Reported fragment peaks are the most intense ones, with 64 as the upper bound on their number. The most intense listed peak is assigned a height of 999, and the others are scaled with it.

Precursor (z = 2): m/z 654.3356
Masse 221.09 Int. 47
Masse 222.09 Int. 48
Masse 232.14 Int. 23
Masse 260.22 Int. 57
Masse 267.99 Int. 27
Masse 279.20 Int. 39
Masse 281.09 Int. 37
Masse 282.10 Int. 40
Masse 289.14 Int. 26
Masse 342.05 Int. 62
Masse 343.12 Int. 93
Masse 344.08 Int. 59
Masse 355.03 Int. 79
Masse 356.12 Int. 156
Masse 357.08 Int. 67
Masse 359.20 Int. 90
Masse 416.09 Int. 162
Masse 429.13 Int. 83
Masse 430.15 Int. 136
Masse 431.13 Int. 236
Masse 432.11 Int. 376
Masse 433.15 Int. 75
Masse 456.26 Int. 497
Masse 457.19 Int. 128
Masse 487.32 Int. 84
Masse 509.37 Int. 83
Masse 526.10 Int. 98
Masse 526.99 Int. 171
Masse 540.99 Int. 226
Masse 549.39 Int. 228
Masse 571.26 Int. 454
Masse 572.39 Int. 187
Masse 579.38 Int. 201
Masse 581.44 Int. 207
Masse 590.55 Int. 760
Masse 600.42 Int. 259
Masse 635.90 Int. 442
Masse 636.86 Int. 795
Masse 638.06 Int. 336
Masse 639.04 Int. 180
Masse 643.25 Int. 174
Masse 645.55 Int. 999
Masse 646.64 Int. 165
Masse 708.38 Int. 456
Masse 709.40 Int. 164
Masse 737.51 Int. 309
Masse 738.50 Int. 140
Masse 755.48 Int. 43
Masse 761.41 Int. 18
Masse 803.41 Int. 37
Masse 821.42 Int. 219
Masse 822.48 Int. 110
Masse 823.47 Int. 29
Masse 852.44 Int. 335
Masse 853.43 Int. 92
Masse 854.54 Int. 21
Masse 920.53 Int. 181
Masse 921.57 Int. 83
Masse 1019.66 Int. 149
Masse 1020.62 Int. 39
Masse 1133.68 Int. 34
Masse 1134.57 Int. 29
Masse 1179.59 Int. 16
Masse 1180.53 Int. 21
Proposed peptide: KC(cam)VVIHN(deam)GSHR
Estimated probability: 0.99
Elemental formula: C54H90N20O16S
Monoisotopic mass: 1306.6564 Da
Taxon: Saccharomyces cerevisiae
Residues whose order the peaks leave open: G8-H10
Fragment matches:
645.55,parent-H2O^2+
590.55,y10^2+
456.26,y4
708.38,y6
571.26,y5
852.44,b7
737.51,b6
600.42,b5
821.42,y7
581.44,y10-H2O^2+
572.39,y5 13C
920.53,y8
709.40,y6 13C
1019.66,y9
738.50,b6 13C
457.19,y4 13C
822.48,y7 13C
853.43,b7 13C
487.32,b4
921.57,y8 13C
1020.62,y9 13C
803.41,y7-H2O
1133.68,b10
1134.57,b10 13C
289.14,b2
1179.59,y10

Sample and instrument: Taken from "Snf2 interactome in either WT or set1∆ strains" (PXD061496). Material from Saccharomyces cerevisiae was analysed. Experimental condition: material: Snf2-GFP affinity purification; extract: GFP nanobody pull-down, in-gel trypsin digest. The digestion used trypsin. The data come from Orbitrap Fusion. MS2 resolution: low (0.5 m/z tolerance).